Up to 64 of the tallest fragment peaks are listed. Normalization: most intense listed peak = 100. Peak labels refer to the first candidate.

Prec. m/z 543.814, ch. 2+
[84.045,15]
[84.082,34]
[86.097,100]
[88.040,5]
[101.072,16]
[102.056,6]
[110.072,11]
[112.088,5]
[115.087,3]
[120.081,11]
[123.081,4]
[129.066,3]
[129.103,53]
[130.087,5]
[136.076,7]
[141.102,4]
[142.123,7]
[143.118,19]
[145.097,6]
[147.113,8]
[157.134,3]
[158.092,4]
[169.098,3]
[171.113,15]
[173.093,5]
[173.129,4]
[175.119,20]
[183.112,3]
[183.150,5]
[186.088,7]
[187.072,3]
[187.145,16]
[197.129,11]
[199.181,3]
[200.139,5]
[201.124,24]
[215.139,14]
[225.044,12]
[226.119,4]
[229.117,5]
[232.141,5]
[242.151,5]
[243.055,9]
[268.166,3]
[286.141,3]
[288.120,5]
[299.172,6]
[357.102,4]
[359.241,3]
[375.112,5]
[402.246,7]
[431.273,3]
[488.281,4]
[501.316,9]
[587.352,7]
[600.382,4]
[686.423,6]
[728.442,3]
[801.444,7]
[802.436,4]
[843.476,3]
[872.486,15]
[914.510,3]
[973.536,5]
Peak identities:
m/z 175.119: y1 +R
m/z 359.241: y3 +AL
m/z 488.281: y4 +E
m/z 587.352: y5 +V
m/z 686.423: y6 +V
m/z 801.444: y7 +D
m/z 872.486: y8 +A
m/z 973.536: y9 +T
m/z 215.139: b2 +IT
m/z 158.092: y1-17
m/z 197.129: b2-18
m/z 268.166: b3-18
m/z 187.145: a2
m/z 286.141: internal ADV
m/z 288.120: internal TAD
m/z 84.045: imm E-18
m/z 86.097: imm L/I
m/z 88.040: imm D
m/z 102.056: imm E
m/z 112.088: imm R-17
Top candidate: ITADVVEALR
Certainty: 0.99
Formula: C47H83N13O16
Calculated mass: 1085.6081 Da
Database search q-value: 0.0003
Protein: Probable inorganic carbon transporter subunit DabA (dabA, A0A0K2GK39)
Position in protein: 667-676

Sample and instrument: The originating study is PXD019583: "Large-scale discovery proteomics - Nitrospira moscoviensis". organism=Nitrospira moscoviensis. Sample conditions: strain: M-1; genome: NZ_CP011801.1; material: cells; medium: NOB mineral salts medium with nitrite; setting: membrane bioreactor, steady state; extract: membrane protein fraction (DDM solubilised). enzyme=trypsin. Acquired on Q Exactive.